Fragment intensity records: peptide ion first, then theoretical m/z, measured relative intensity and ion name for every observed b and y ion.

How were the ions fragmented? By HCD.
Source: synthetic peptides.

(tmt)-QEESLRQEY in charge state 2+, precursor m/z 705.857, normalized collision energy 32
182.081 25 y1
358.229 50 b1
486.769 75 b6++
487.271 75 b2
615.320 100 b8++
616.314 100 b3
703.346 75 b4
795.400 50 y6
816.430 50 b5
924.442 50 y7
1053.485 50 y8

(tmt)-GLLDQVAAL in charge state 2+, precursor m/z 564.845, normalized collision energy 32
132.102 8 y1
203.139 15 y2
274.176 3 y3
400.276 7 b2
513.360 16 b3
628.387 18 b4
756.445 100 b5
855.514 19 b6
926.551 14 b7
997.588 4 b8

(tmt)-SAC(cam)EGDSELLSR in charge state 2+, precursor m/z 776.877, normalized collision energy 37
175.119 48 y1
262.151 12 y2
317.202 29 b1
375.235 6 y3
388.239 19 b2
488.319 31 y4
548.270 21 b3
617.362 4 y5
677.313 21 b4
704.394 100 y6
734.334 10 b5
819.421 4 y7
849.361 71 b6
876.442 25 y8
936.393 17 b7
1005.485 10 y9
1065.436 69 b8
1165.515 17 y10
1178.520 31 b9
1236.552 19 y11
1291.604 10 b10

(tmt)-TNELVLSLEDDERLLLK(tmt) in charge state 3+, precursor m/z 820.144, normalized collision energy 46
331.218 19 b1
376.276 48 y1
436.318 13 y5++
445.261 24 b2
489.360 39 y2
500.839 40 y6++
558.353 7 y7++
574.303 100 b3
602.444 26 y3
615.866 2 y8++
687.387 78 b4
715.528 21 y4
736.930 2 y10++
780.446 2 y11++
786.456 51 b5
836.988 2 y12++
871.629 3 y5
872.452 2 b13++
886.522 2 y13++
899.540 15 b6
943.064 1 y14++
986.572 9 b7
1000.672 13 y6
1064.607 1 y16++
1099.656 1 b8
1115.699 5 y7
1228.699 2 b9
1230.725 2 y8
1343.726 2 b10
1359.768 2 y9
1458.753 1 b11
1472.852 2 y10
1559.884 4 y11
1587.795 1 b12
1672.968 3 y12
1772.037 1 y13

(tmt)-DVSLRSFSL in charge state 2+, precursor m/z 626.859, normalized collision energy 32
132.102 8 y1
219.134 67 y2
345.197 92 b1
400.745 100 b5++
444.266 58 b2
517.795 33 b7++
531.298 33 b3
561.311 75 b8++
609.336 17 y5
644.382 33 b4
809.452 25 y7
908.520 50 y8

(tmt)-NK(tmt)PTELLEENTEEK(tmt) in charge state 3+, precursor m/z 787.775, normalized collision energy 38
344.213 13 b1
351.239 20 b2++
376.276 39 y1
399.766 2 b3++
450.289 10 b4++
505.318 31 y2
514.811 100 b5++
571.353 58 b6++
627.895 26 b7++
634.361 18 y3
692.416 23 b8++
701.471 9 b2
735.409 13 y4
756.937 9 b9++
813.959 5 b10++
849.452 12 y5
899.571 1 b4
978.494 9 y6
1028.614 7 b5
1107.537 9 y7
1141.698 5 b6
1220.621 4 y8
1254.782 3 b7
1333.705 1 y9
1383.825 2 b8

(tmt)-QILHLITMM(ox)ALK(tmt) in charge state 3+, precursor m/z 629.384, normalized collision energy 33
354.220 4 y4++
361.232 100 b4++
376.276 38 y1
417.774 77 b5++
419.740 3 y5++
471.313 4 b2
474.316 27 b6++
489.360 29 y2
524.839 25 b7++
560.397 30 y3
584.397 25 b3
590.360 6 b8++
651.877 4 y9++
663.877 15 b9++
699.396 9 b10++
707.432 18 y4
721.456 20 b4
834.540 11 b5
838.473 13 y5
939.520 23 y6
947.624 8 b6
1052.604 4 y7

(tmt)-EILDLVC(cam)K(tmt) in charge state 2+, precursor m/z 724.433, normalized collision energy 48
359.213 100 b1
376.276 19 y1
472.297 31 b2
536.306 22 y2
585.381 10 b3
635.375 6 y3
700.408 62 b4
748.459 6 y4
813.492 9 b5
863.486 2 y5
912.560 1 b6
976.570 1 y6

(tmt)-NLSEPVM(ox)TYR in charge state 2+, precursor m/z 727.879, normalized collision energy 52
175.119 54 y1
338.182 52 y2
344.213 100 b1
439.230 9 y3
457.297 42 b2
544.329 42 b3
673.372 43 b4
770.425 5 b5
869.493 1 b6

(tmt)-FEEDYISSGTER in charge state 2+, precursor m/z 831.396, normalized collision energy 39
175.119 74 y1
304.162 8 y2
377.239 31 b1
405.209 3 y3
462.231 9 y4
506.281 30 b2
514.238 4 y9++
549.263 9 y5
635.324 16 b3
636.295 17 y6
749.379 11 y7
750.351 100 b4
912.442 61 y8
913.414 72 b5
1026.498 14 b6
1027.469 19 y9
1113.530 6 b7
1156.512 8 y10
1200.562 2 b8
1257.584 2 b9
1285.554 9 y11
1487.674 7 b11

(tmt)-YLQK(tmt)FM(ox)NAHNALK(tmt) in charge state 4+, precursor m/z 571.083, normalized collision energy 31
376.276 75 y1
406.253 38 y5++
489.360 75 y2
496.321 25 b4++
506.318 12 b2
536.630 38 b9+++
560.397 62 y3
569.855 12 b5++
574.645 62 b10+++
598.324 38 b11+++
643.373 12 b6++
674.440 100 y4
700.394 25 b7++
735.913 62 b8++
811.499 12 y5